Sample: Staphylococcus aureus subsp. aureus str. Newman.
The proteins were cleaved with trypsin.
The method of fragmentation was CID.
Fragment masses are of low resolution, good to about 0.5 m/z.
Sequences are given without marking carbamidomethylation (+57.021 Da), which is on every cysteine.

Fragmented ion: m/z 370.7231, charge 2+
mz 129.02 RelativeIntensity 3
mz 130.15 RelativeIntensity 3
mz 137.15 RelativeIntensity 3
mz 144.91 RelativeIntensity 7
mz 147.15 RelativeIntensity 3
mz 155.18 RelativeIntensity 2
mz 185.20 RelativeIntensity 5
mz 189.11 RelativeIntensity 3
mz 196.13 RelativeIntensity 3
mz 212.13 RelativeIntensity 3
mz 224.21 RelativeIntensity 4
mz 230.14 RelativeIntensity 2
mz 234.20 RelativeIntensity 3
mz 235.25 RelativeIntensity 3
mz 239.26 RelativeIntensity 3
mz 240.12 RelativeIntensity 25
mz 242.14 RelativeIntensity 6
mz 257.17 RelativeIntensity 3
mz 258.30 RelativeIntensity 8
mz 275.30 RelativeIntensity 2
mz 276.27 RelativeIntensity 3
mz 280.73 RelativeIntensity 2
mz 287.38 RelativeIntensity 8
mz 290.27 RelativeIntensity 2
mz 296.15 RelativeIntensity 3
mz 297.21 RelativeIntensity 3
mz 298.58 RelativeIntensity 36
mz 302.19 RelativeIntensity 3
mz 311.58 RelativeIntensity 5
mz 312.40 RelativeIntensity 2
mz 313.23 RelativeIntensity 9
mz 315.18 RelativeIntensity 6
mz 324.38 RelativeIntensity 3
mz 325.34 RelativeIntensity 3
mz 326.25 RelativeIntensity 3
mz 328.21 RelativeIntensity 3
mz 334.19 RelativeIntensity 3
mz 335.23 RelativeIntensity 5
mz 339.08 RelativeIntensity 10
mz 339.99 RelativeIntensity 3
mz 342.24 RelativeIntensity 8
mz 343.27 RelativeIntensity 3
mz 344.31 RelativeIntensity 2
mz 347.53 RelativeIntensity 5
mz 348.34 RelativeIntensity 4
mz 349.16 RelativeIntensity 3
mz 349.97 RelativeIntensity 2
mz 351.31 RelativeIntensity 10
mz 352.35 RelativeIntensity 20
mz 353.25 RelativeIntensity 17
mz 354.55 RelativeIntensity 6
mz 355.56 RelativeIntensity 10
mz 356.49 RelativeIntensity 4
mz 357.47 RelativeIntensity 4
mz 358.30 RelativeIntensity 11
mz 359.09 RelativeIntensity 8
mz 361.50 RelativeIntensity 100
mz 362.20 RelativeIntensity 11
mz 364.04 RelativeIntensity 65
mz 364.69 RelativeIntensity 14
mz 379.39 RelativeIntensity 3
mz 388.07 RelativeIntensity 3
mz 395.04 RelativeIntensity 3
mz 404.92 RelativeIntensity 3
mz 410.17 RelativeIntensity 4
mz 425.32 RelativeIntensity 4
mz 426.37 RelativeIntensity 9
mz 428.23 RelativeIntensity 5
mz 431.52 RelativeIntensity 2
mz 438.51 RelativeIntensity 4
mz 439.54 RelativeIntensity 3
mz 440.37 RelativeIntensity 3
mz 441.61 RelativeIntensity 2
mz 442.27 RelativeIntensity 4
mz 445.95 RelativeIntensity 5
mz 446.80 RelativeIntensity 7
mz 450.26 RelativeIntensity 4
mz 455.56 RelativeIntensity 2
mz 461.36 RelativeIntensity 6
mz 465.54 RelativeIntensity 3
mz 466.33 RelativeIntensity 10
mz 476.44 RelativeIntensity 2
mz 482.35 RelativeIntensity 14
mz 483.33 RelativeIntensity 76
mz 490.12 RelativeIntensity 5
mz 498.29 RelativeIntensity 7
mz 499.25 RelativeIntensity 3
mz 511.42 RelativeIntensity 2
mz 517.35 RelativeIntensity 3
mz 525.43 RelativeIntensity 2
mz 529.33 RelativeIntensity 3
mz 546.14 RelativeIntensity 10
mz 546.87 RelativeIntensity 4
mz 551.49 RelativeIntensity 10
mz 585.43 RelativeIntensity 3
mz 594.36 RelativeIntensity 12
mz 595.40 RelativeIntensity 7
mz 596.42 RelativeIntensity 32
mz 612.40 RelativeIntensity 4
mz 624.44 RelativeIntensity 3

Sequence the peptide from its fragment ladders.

Precursor record: m/z 370.7231 | charge 2+ | neutral mass 739.432 Da.

y ions read from the C-terminal end; the starting point is water plus a proton (19.018):
y? 155.18: +136.16 = an unassigned stretch
y? 212.13: +56.95 = G
y? 313.23: +101.10 = T
y? 426.37: +113.14 = L/I
y? 483.33: +56.96 = G
y? 596.42: +113.09 = L/I
From the last y ion to the intact peptide (MH+): 144.02 = a gap consistent with G + S

b ions: N-terminus first, starting mass one proton (1.007):
b? 315.18: +314.17 = a gap consistent with K/Q + W
b? 428.23: +113.05 = L/I
b? 529.33: +101.10 = T
What remains between the final b ion and the whole peptide (MH+, less water)? 193.10 = an unassigned stretch

Reading, N- to C-terminus: {144.02}LGLTG{136.16} (unresolved stretches are given as masses). Any L could be I.

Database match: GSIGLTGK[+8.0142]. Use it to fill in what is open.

- GS: calculated 144.053, observed 144.02
- K[+8.0142]: calculated 136.109, observed 136.16
Total: 739.432 Da calculated, 739.432 Da from the precursor.

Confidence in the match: 99%
Peak identities:
* 155.18 = y(1)
* 212.13 = y(2)
* 230.14 = a(3)
* 240.12 = b(3)-H2O
* 297.21 = b(4)-H2O
* 298.58 = y(6)++
* 313.23 = y(3)
* 315.18 = b(4)
* 342.24 = y(7)++
* 361.50 = parent-H2O++
* 426.37 = y(4)
* 428.23 = b(5)
* 466.33 = y(5)-NH3
* 483.33 = y(5)
* 529.33 = b(6)
* 596.42 = y(6)